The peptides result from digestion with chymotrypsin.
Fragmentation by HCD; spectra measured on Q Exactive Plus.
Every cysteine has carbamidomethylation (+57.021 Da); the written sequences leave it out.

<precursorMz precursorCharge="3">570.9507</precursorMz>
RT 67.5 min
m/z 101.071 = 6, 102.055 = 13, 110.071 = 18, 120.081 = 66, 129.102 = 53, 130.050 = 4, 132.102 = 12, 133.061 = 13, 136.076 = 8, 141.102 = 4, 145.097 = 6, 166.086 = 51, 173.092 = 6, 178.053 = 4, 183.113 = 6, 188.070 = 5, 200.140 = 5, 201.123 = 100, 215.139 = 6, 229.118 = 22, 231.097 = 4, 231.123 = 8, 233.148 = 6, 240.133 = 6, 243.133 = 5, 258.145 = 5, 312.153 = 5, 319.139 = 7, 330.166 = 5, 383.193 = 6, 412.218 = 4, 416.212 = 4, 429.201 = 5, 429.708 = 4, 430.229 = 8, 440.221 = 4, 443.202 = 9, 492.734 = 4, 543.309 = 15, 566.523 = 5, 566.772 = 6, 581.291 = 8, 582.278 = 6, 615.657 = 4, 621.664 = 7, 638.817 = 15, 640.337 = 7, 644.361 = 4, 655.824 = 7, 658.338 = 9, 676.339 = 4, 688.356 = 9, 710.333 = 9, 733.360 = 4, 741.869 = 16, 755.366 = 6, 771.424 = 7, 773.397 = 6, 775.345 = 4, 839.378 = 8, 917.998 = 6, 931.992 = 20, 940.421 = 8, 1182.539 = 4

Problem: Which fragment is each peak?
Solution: 201.123 = a2; 120.081 = immonium F; 166.086 = y1; 229.118 = b2; 741.869 = y13^2+; 102.055 = immonium E; 710.333 = y6; 658.338 = b6; 430.229 = int. TAKE; 839.378 = y7; 581.291 = y5; 940.421 = y8; 655.824 = y11^2+; 771.424 = b7; 215.139 = int. LT; 240.133 = int. KE-18; 173.092 = int. TA; 383.193 = b4-18; 145.097 = int. TA-28; 258.145 = int. KE; 200.140 = int. AK; 330.166 = b3; 243.133 = int. EL; 312.153 = b3-18; 733.360 = y13-17^2+; 1182.539 = y10; 416.212 = int. KESA; 231.097 = int. TE

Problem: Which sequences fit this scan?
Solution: DLTAKELTEEKESAF
Match confidence: firm

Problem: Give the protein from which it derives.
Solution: Malate dehydrogenase, cytoplasmic (MDH1, P40925), residues 314 to 328.

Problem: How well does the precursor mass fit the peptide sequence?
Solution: The mass error is -3.3 ppm, as the calculated m/z is 570.9526.